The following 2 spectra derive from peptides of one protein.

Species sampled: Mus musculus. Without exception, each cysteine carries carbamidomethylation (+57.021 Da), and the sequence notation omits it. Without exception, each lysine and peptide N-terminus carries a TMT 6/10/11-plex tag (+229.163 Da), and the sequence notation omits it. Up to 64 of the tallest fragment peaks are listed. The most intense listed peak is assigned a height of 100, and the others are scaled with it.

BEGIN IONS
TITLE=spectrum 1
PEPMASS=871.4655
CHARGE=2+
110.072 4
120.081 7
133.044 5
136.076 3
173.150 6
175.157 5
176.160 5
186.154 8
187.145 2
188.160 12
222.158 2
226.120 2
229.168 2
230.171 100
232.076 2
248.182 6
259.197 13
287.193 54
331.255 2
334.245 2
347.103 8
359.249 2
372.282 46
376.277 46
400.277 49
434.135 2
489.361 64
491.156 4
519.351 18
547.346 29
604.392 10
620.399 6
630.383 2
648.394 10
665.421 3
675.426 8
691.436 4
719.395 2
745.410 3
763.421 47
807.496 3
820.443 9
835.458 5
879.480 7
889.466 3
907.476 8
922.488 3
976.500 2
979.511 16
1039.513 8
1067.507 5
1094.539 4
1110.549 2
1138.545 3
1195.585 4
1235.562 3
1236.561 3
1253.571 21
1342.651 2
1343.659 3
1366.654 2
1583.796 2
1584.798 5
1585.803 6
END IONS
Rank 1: GLFTN(deam)GSCADIK, probability 0.99
Annotation:
376.28,y1
489.36,y2
604.39,y3
675.43,y4
835.46,y5
922.49,y6
979.51,y7
1094.54,y8
1195.59,y9
1342.65,y10
287.19,b1
400.28,b2
547.35,b3
648.39,b4
763.42,b5
820.44,b6
907.48,b7
1067.51,b8
1138.55,b9
1253.57,b10
1366.65,b11
359.25,y1-NH3
630.38,b4-H2O
745.41,b5-H2O
889.47,b7-H2O
1235.56,b10-H2O
259.20,a1
372.28,a2
519.35,a3
620.40,a4
879.48,a7
1039.51,a8
1110.55,a9
232.08,int. CA
347.10,int. CAD
434.14,int. SCAD
120.08,immonium F
133.04,immonium C(cam)
230.17,tag ion
1236.56,b10-H2O iso1
1343.66,y10 iso1

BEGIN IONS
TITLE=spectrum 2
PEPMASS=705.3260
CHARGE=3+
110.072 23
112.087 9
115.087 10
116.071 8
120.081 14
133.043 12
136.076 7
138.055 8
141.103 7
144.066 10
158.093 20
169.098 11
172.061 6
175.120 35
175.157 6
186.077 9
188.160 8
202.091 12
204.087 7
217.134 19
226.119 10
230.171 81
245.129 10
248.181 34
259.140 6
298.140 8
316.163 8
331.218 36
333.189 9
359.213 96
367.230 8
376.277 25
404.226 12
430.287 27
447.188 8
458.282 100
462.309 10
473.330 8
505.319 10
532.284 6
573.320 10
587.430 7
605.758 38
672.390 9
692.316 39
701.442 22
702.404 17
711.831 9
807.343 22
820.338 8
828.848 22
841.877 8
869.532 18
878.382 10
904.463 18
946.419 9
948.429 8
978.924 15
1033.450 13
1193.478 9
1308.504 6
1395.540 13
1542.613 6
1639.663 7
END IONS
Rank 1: EVPFSN(deam)CSRDCQAGTR, probability 0.99
Annotation:
175.12,y1
333.19,y3
404.23,y4
532.28,y5
692.32,y6
807.34,y7
605.76,y10++
828.85,y14++
878.38,y15++
359.21,b1
458.28,b2
702.40,b4
904.46,b6
711.83,b10++
158.09,y1-NH3
259.14,y2-NH3
316.16,y3-NH3
946.42,y8-NH3
1033.45,y9-NH3
1193.48,y10-NH3
1308.50,y11-NH3
1395.54,y12-NH3
1542.61,y13-NH3
1639.66,y14-NH3
820.34,y14-NH3++
331.22,a1
430.29,a2
217.13,int. PF-CO
245.13,int. PF
447.19,int. PFSN(deam)
112.09,immonium R-NH3
120.08,immonium F
133.04,immonium C(cam)
230.17,tag ion

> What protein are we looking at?
Extracellular calcium-sensing receptor (Casr, Q9QY96).

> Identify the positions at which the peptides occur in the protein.
GLFTNGSCADIK (442-453), EVPFSNCSRDCQAGTR (536-551).

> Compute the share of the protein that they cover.
covered=28; length=1079 residues; coverage=3%